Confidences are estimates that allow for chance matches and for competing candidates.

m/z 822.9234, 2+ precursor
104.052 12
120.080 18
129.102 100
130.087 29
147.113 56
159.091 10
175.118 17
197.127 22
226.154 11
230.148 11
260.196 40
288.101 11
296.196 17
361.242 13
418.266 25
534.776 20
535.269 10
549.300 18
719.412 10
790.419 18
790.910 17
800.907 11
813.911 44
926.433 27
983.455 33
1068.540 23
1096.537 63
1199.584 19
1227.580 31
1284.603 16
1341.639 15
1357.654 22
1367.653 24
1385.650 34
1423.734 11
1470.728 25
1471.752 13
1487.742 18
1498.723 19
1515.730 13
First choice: SATFRSFEGLMGTIK - 0.99
PTMs: none
Error: -1.1 ppm
Share of listed intensity explained: 74%
Measured neutral mass: 1643.832 Da
Fragment assignments: immonium M at 104.052 | immonium F at 120.080 | y1-H2O at 129.102 | y1-NH3 at 130.087 | y1 at 147.113 | y2 at 260.196 | y3 at 361.242 | y4 at 418.266 | y5 at 549.300 | y7 at 719.412 | prec-H2O 2+ at 813.911 | b8 at 926.433 | b9 at 983.455 | a10 at 1068.540 | b10 at 1096.537 | a11 at 1199.584 | b11 at 1227.580 | b12 at 1284.603 | a13 at 1357.654 | b13-H2O at 1367.653 | b13 at 1385.650 | a14 at 1470.728 | b14 at 1498.723

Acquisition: Conditions of this sample: run type: standard. MS2 fragmentation method: HCD. No biological sample was used; the peptides were synthesised.